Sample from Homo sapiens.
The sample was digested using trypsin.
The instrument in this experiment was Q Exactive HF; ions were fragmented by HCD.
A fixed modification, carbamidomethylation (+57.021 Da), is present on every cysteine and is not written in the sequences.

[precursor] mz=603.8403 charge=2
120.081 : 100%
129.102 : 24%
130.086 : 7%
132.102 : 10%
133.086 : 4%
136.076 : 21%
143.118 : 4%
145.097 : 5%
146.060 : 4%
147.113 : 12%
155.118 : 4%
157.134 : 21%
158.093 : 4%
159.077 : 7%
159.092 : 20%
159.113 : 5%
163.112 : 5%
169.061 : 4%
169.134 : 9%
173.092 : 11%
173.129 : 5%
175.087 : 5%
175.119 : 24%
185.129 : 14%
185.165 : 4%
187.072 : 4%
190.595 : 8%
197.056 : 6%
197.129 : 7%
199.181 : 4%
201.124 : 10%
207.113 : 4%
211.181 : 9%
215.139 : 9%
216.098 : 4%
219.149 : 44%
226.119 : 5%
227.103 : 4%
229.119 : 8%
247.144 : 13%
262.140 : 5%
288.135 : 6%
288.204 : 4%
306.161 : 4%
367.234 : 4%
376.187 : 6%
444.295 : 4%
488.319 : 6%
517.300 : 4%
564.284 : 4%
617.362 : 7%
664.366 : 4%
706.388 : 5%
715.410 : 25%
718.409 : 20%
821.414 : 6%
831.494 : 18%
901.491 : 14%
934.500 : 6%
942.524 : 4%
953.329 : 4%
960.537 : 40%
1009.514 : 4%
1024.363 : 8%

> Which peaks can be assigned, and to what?
120.081 (imm F), 158.093 (y1-NH3), 173.129 (internal SL-CO), 175.119 (y1), 197.129 (internal LT-H2O), 201.124 (internal SL), 215.139 (internal LT), 219.149 (a2), 229.119 (internal VE), 247.144 (b2), 288.204 (y2), 376.187 (b3), 488.319 (y4), 617.362 (y5), 718.409 (y6), 831.494 (y7), 942.524 (y8-H2O), 960.537 (y8)

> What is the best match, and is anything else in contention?
- FVELTESLLR - 99%

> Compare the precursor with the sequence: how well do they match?
We calculate m/z 603.8401, so the error is +0.4 ppm.

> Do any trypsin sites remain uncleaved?
Count: 0.